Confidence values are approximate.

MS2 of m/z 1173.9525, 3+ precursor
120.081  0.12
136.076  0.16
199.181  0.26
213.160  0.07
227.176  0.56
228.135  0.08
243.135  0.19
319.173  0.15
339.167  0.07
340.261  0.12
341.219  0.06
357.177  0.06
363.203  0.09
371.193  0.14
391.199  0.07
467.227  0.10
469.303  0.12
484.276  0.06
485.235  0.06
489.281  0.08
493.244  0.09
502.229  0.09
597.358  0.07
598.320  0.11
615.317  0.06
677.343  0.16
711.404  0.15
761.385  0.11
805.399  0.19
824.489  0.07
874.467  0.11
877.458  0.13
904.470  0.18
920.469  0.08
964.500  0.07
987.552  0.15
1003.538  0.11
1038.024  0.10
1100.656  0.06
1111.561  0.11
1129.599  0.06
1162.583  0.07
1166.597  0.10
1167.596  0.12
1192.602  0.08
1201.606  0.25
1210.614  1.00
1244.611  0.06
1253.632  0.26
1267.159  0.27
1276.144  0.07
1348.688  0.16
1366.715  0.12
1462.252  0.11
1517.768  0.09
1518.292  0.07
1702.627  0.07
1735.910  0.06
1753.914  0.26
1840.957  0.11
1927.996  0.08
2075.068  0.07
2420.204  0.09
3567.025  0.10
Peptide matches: no reliable match

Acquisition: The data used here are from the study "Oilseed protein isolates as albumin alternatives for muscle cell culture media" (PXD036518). The study tests bulk oilseed protein isolates from rapeseed, cottonseed and soybean as cheap replacements for recombinant albumin in serum-free media for bovine muscle stem cells. The isolates were characterized by shotgun proteomics to relate their protein composition to their function in culture. Sample details: organism: Brassica napus; material: rapeseed protein isolate; extract: alkaline extraction, acid precipitation, soluble at pH 7.2, ultrafiltration 3 kDa. Protease used: trypsin. Instrument = Orbitrap Exploris 480; fragmentation = HCD.